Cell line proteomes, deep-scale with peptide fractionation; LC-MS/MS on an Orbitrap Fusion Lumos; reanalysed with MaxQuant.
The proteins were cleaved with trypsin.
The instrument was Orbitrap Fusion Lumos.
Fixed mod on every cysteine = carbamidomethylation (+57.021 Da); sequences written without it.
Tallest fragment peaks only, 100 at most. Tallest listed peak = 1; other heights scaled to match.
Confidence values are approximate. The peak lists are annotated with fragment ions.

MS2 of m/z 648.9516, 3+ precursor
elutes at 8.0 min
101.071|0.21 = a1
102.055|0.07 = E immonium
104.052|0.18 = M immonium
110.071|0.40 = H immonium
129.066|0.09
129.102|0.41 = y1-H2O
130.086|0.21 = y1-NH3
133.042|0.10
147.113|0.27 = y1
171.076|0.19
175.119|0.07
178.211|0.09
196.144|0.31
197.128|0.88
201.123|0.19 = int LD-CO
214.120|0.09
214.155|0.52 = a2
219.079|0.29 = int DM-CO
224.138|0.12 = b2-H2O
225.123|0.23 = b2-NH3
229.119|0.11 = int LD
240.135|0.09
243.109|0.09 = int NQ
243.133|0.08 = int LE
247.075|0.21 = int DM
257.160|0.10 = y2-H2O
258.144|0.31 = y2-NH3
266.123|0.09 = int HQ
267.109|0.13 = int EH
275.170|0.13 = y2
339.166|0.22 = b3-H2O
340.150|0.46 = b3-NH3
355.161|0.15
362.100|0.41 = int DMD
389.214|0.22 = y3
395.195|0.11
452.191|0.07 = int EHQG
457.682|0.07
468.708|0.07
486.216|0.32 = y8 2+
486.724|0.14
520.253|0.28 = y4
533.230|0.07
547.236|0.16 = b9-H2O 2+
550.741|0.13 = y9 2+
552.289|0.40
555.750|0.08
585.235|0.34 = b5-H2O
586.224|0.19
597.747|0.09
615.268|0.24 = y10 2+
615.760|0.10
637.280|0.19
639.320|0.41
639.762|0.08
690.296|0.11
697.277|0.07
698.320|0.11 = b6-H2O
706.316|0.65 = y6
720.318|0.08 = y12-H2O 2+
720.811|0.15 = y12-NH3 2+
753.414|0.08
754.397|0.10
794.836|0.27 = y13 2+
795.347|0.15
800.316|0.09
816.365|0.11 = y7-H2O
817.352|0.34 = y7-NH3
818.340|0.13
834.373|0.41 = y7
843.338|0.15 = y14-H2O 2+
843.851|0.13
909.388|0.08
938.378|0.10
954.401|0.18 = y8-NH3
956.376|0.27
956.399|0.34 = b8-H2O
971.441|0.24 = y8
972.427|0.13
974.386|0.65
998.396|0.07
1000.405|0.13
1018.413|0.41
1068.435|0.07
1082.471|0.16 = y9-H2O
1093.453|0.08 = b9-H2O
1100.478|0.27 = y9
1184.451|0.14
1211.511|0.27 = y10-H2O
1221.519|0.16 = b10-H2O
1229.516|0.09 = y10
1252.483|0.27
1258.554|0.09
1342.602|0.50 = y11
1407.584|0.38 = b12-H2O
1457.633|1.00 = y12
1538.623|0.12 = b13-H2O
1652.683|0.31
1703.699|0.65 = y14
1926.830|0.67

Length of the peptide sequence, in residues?
Residue count: 16.

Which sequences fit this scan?
QLDMDLEEHQGEMNQK (0.99)

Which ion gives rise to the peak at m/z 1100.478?
The peak at m/z 1100.478 is y9: the last 9 residues (EHQGEMNQK), charge 1+.

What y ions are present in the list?
y1, y2, y3, y4, y6, y7, y8, y9, y10, y11, y12, y13 and y14.

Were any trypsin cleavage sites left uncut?
No missed sites.